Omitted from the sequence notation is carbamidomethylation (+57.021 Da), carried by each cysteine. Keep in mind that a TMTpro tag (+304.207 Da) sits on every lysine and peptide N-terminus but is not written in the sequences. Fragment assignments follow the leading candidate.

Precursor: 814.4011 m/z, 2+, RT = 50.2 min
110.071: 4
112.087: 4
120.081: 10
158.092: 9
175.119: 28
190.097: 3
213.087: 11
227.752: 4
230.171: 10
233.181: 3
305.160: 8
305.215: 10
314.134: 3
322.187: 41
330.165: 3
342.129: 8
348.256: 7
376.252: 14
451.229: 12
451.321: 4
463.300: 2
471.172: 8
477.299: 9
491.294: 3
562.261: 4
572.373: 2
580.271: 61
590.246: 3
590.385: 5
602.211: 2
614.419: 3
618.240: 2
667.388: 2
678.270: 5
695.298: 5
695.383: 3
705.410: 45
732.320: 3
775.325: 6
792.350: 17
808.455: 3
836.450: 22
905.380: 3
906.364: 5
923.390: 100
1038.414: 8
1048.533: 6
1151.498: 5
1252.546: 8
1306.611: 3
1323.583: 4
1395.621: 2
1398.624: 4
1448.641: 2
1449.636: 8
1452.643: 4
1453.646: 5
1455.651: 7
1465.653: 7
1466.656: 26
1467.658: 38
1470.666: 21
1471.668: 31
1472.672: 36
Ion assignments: immonium R-NH3 112.087; immonium F 120.081; y1-NH3 158.092; y1 175.119; internal PD 213.087; y2-NH3 305.160; intact tag 305.215; y2 322.187; internal TLD 330.165; internal PDE 342.129; a1 348.256; b1 376.252; y3 451.229; internal PDEE 471.172; b2 477.299; y4-H2O 562.261; b3-H2O 572.373; y4 580.271; b3 590.385; internal PDEEF 618.240; y5-NH3 678.270; y5 695.298; b4 705.410; y6-NH3 775.325; y6 792.350; a5 808.455; b5 836.450; y7-H2O 905.380; y7-NH3 906.364; y7 923.390; y8 1038.414; b7 1048.533; y9 1151.498; y10 1252.546; b9 1306.611
Call: ATLDMPDEEFR
Conf.: firm
Mods: only the fixed ones
Elemental formula: C64[13C]7H111N15[15N]2O24S
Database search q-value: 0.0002
From protein: UPF0488 protein C8orf33 (C8orf33, Q9H7E9)
Protein positions: 215-225
Precursor neutral mass: 1626.788 Da

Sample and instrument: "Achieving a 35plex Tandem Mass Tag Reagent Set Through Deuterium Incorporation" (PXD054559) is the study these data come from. This one is from Homo sapiens. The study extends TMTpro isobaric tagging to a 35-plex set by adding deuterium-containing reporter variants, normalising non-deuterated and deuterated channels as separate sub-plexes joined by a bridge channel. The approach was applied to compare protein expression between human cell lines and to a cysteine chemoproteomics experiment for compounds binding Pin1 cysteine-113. Peptides were generated by digestion with trypsin. Dissociation method: HCD.